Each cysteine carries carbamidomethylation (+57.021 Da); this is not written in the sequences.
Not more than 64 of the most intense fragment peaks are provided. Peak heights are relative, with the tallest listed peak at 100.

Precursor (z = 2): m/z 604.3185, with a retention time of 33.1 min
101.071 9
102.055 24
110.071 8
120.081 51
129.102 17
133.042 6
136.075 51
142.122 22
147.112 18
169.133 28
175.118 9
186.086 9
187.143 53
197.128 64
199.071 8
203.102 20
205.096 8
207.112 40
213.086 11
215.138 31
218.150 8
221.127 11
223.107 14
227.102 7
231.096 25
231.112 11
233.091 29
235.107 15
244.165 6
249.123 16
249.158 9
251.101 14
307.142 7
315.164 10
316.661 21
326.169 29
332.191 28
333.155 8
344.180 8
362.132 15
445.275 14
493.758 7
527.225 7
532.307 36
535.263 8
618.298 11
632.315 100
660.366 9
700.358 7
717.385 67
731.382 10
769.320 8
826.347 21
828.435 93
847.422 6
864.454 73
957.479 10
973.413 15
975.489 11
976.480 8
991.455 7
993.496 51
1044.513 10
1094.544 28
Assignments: 147.112 is y1 | 218.150 is y2 | 332.191 is y3 | 445.275 is y4 | 532.307 is y5 | 660.366 is y6 | 717.385 is y7 | 864.454 is y8 | 993.496 is y9 | 1094.544 is y10 | 215.138 is b2 | 344.180 is b3 | 129.102 is y1-H2O | 315.164 is y3-NH3 | 700.358 is y7-NH3 | 847.422 is y8-NH3 | 975.489 is y9-H2O | 197.128 is b2-H2O | 326.169 is b3-H2O | 187.143 is a2 | 186.086 is internal GQ | 203.102 is internal TE-CO | 205.096 is internal FG | 213.086 is internal TE-H2O | 231.096 is internal TE | 333.155 is internal FGQ | 101.071 is Q immonium | 102.055 is E immonium | 120.081 is F immonium
Best hit: ITEFGQSLNAK
Probability correct: 0.99
Mods: none | Elemental formula: C53H86N14O18 | Bond coverage: 10 of 10 | Measured neutral mass: 1206.622 Da | Cleavage: one end was not made by the enzyme

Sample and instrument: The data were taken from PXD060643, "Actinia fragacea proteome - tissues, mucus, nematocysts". The sample derives from Actinia fragacea. Sample details: extract: SDT buffer protein extract, trypsin digest. The digest was prepared with trypsin. The peptide ions were fragmented by HCD; the mass spectrometer was Q Exactive HF.